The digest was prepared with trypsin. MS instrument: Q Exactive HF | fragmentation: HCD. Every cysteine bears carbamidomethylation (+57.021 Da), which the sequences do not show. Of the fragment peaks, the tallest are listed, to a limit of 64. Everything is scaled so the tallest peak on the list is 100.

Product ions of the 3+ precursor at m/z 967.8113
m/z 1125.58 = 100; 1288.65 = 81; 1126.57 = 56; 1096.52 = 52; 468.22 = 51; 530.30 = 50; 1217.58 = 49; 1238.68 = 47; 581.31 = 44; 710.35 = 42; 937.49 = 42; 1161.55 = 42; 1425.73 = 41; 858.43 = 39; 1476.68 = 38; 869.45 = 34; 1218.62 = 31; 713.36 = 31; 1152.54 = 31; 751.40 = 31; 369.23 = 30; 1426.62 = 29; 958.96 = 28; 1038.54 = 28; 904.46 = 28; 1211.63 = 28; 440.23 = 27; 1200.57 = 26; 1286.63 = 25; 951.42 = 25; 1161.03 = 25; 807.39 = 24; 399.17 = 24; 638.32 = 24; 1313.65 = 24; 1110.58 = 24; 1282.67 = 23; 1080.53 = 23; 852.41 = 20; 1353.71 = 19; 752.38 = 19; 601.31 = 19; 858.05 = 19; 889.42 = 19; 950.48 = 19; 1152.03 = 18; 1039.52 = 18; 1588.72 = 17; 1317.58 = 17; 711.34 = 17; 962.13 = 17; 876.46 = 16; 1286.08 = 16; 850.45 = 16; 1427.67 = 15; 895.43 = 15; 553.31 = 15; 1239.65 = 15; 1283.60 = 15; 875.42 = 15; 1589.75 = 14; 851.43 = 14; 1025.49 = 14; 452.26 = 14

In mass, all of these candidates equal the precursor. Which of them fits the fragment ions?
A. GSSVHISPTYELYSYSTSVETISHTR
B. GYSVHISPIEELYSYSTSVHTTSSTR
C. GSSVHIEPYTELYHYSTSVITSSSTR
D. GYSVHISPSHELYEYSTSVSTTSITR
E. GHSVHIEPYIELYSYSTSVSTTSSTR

Option C: GSSVHIEPYTELYHYSTSVITSSSTR. Ion matches (b and y): 4 for A, 0 for B, 19 for C, 0 for D and 0 for E.

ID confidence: 0.99
Peaks accounted for: [(1125.58, "y(11)"), (1288.65, "y(12)"), (1096.52, "y(19)++"), (468.22, "b(5)"), (1217.58, "y(21)++"), (581.31, "b(6)"), (710.35, "b(7)"), (937.49, "y(9)"), (1476.68, "b(13)"), (713.36, "y(13)++"), (1152.54, "y(20)-NH3++"), (751.40, "y(7)"), (1038.54, "y(10)"), (440.23, "a(5)"), (1200.57, "b(11)"), (1161.03, "y(20)++"), (807.39, "b(8)"), (638.32, "y(6)"), (1313.65, "b(12)"), (1152.03, "y(20)-H2O++"), (962.13, "precursor-NH3+++"), (850.45, "y(8)"), (851.43, "y(15)++")]